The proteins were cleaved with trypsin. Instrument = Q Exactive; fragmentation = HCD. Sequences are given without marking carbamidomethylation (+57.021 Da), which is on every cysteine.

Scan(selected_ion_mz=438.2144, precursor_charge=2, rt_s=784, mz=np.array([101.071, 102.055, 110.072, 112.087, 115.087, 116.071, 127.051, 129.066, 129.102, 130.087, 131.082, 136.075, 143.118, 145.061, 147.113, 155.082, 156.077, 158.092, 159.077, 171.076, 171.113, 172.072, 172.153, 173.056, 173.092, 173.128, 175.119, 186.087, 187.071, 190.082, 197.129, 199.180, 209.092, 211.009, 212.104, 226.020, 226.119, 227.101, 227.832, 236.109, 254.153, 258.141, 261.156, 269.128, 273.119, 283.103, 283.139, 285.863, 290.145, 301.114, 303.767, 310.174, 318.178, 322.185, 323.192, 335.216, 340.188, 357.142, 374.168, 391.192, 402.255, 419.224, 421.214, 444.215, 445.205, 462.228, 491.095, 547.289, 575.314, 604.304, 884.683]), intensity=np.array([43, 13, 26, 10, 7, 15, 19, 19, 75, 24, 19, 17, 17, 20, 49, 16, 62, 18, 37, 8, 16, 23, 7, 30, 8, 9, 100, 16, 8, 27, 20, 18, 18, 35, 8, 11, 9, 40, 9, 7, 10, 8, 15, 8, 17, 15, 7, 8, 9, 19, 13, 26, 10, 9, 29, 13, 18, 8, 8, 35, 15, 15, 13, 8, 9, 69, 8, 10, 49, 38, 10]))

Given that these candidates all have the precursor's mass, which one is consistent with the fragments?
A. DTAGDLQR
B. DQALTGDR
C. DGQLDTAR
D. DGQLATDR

DGQLATDR (D). Matched b and y ions per candidate: 1 for A, 2 for B, 5 for C and 7 for D.

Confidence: secure
Labelled peaks:
- 101.071: Q immonium
- 112.087: R-NH3 immonium
- 145.061: a2
- 158.092: y1-NH3
- 173.056: b2
- 175.119: y1
- 273.119: a3
- 283.103: b3-H2O
- 290.145: y2
- 301.114: b3
- 374.168: y3-NH3
- 391.192: y3
- 444.215: y4-H2O
- 445.205: y4-NH3
- 462.228: y4
- 575.314: y5